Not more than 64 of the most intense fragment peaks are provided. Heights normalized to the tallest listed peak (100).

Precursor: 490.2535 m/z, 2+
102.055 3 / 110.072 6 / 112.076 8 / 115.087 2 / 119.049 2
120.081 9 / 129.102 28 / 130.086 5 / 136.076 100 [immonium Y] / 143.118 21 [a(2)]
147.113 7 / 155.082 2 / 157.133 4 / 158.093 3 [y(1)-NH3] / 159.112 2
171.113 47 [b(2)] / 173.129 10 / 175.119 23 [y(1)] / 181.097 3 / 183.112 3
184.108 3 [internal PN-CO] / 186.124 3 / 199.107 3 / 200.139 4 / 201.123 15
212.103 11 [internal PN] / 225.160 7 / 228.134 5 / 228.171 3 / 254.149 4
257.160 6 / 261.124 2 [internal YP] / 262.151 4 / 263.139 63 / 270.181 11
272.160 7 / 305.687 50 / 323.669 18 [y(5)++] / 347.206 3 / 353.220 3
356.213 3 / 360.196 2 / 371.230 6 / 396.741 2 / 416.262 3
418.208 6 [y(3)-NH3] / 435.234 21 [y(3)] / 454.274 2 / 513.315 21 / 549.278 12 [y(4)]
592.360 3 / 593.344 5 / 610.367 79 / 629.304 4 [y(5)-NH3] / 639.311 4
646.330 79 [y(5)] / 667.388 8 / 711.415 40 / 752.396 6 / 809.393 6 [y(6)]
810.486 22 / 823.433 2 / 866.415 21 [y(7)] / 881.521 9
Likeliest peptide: LGYPNPYR [0.99]
Monoisotopic mass: 978.4923 Da
Precursor error: +0.1 ppm
Protein match: Ferrochelatase, mitochondrial (Fech, P22315)
Residues: 290-297
Residues the ladder does not order: P6-Y7

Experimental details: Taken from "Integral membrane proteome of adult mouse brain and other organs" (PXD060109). Derived from Mus musculus. Protease: trypsin.